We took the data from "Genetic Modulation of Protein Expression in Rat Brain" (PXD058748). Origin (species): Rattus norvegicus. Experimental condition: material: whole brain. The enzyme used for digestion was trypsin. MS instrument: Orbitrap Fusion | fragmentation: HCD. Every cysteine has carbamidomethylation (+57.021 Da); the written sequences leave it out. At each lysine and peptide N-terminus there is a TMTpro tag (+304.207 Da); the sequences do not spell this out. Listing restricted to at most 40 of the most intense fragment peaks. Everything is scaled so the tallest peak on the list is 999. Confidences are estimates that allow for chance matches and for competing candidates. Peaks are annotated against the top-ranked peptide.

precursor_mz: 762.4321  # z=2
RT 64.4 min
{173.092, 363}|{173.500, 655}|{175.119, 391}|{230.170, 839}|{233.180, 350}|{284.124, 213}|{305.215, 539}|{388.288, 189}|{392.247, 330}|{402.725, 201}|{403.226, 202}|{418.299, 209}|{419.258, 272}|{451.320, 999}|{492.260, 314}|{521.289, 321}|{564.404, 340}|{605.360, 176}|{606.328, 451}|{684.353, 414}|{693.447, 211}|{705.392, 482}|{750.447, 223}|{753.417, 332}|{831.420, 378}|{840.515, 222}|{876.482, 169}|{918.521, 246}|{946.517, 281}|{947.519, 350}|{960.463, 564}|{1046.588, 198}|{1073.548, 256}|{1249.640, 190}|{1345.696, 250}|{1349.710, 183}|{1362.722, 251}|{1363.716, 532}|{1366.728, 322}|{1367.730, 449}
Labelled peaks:
intact tag	305.215
b1	392.247
y1	451.320
b2	521.289
y2	564.404
b3	684.353
y3	693.447
b4	831.420
y4	840.515
b5	960.463
b6	1073.548
Peptide call: SEYFELK (prob. 0.99)
Mods: only the fixed ones; Molecular formula: C59[13C]14H112N10[15N]4O20; Calculated monoisotopic mass: 1522.8528 Da; Share of listed intensity explained: 33%; Bonds covered: 6 of 6; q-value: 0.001; Species: Rattus norvegicus